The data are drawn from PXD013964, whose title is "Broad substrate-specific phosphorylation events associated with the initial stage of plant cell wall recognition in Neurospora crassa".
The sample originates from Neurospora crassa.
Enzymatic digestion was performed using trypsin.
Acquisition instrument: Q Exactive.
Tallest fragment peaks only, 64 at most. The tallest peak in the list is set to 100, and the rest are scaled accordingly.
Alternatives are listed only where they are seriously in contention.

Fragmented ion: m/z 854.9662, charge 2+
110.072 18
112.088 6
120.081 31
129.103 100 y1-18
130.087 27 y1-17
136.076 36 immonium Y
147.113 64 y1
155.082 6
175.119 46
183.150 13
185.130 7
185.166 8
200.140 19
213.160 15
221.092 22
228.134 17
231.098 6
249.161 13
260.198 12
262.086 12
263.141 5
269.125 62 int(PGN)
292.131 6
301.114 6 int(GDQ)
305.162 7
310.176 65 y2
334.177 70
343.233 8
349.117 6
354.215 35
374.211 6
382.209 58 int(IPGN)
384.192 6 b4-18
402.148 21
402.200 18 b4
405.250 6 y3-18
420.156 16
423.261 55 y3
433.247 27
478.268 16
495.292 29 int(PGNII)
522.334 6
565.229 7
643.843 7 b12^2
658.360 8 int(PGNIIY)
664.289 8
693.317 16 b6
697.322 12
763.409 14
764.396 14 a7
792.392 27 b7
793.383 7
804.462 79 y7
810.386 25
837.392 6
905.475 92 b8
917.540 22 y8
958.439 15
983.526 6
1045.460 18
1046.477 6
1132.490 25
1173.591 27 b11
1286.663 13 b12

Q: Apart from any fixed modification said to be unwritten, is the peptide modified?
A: None.

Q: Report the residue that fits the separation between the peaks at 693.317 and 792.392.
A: The spacing comes out at 99.075. That corresponds to valine (V), residue mass 99.068.

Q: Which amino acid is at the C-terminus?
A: K (lysine).

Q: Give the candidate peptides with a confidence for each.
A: KTGDQYVIPGNIIYK
Assignment confidence: 0.99

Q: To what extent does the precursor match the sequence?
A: The theoretical value, m/z 854.9671, yields a relative error of -1.0 ppm.

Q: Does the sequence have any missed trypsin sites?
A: The chain stayed uncut after K1, which makes 1.